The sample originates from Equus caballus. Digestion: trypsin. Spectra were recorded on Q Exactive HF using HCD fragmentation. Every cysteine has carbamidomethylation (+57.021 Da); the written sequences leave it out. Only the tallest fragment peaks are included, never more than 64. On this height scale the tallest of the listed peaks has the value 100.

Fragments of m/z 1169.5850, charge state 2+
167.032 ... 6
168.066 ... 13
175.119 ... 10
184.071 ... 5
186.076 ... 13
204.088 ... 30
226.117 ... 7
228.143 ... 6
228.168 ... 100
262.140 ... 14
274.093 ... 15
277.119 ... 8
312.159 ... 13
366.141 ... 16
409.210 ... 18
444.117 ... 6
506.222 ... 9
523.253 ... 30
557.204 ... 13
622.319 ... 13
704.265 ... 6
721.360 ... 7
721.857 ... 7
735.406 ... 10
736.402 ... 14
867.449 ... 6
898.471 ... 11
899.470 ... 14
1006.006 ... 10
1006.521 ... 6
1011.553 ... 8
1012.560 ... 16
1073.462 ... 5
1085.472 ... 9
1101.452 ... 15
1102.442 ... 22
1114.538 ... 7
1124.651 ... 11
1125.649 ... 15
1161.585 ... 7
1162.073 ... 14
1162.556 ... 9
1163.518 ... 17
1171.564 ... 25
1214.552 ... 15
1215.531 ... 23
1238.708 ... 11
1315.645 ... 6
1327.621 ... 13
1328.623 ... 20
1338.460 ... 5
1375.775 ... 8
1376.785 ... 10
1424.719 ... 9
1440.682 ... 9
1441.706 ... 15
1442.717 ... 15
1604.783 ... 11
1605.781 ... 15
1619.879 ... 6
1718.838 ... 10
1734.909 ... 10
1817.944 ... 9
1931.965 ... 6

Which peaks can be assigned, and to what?
262.140 y2, 409.210 y3, 523.253 y4, 622.319 y5, 735.406 y6, 898.471 y7, 1011.553 y8, 1101.452 b9, 1327.621 b11, 506.222 y4-NH3, 312.159 b3-H2O, 1073.462 a9, 1328.623 b11 iso1

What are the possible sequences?
1. ISEFENDEHIILYLVNFDK | high

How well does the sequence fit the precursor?
Calculated m/z: 1169.5837; error: +1.1 ppm.

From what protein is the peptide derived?
Major allergen Equ c 1 (Q95182), residues 111 to 129; it is shared, with other genes numbering 1.

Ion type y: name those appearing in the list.
y2, y3, y4, y5, y6, y7 and y8.

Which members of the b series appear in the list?
b9 and b11.